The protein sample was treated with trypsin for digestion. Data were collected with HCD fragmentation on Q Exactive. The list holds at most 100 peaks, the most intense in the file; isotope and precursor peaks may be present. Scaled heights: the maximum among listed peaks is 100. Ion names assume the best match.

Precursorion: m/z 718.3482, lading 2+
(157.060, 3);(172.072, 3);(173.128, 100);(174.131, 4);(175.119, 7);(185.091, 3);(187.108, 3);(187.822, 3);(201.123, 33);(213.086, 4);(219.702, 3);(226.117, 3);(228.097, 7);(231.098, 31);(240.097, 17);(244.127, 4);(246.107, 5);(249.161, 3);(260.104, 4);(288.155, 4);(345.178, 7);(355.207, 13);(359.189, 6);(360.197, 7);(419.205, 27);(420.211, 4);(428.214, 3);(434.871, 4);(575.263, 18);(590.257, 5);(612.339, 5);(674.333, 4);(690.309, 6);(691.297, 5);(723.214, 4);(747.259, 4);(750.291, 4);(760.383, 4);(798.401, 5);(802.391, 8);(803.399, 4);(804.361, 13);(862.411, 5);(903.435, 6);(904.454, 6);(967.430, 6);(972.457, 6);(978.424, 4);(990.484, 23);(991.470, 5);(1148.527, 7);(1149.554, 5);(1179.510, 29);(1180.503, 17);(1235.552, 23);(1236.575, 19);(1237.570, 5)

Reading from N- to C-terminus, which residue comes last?
Aspartate, i.e. D.

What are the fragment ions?
231.098 -> y2; 359.189 -> y3; 575.263 -> y5; 674.333 -> y6; 802.391 -> y8; 903.435 -> y9; 990.484 -> y10; 1148.527 -> y12; 1235.552 -> y13; 201.123 -> b2; 288.155 -> b3; 213.086 -> y2-H2O; 972.457 -> y10-H2O; 428.214 -> b5-H2O; 173.128 -> a2; 187.108 -> int. VS; 228.097 -> int. SSA-H2O; 244.127 -> int. DK; 246.107 -> int. SSA; 345.178 -> int. TDK; 174.131 -> a2 isotope; 803.399 -> y8 isotope

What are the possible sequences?
TVSSASTGAVTDKPD (confident)

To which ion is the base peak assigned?
The identity of the m/z 173.128 peak is a2: the first 2 residues (TV), charge 1+, minus CO.